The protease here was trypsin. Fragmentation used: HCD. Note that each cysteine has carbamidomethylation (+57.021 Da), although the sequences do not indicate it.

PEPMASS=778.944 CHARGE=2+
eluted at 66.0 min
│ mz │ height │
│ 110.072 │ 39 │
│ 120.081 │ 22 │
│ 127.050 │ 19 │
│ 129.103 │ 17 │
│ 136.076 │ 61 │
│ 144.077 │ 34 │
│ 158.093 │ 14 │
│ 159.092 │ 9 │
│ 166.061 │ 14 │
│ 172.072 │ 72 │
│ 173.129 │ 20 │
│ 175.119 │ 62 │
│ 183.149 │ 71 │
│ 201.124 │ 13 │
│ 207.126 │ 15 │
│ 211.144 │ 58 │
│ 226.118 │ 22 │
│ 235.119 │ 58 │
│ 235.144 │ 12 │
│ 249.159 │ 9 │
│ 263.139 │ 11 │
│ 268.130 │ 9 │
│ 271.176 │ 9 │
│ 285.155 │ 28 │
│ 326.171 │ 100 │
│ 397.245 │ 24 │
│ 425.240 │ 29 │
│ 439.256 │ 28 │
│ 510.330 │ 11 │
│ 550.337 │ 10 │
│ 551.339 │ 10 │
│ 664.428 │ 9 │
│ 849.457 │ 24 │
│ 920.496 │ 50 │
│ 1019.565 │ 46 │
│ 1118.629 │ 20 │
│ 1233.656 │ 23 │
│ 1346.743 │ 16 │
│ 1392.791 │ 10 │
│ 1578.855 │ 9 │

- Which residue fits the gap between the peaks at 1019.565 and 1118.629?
  gap=99.064; residue=valine (V); residue mass=99.068

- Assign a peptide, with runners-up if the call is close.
  LPLDVVAATFNLQR, very strong

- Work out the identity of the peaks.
  immonium F: 120.081
y1-17: 158.093
y1: 175.119
a2: 183.149
b2: 211.144
internal PLD: 326.171
internal PLDV: 425.240
b4: 439.256
y7: 849.457
y8: 920.496
y9: 1019.565
y10: 1118.629
y11: 1233.656
y12: 1346.743

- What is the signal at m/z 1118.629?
  Peak at m/z 1118.629, assigned y10: the last 10 residues (VVAATFNLQR), charge 1+.

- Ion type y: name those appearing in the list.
  y1, y7, y8, y9, y10, y11 and y12.

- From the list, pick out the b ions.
  b2 and b4.

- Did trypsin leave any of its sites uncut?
  There are none.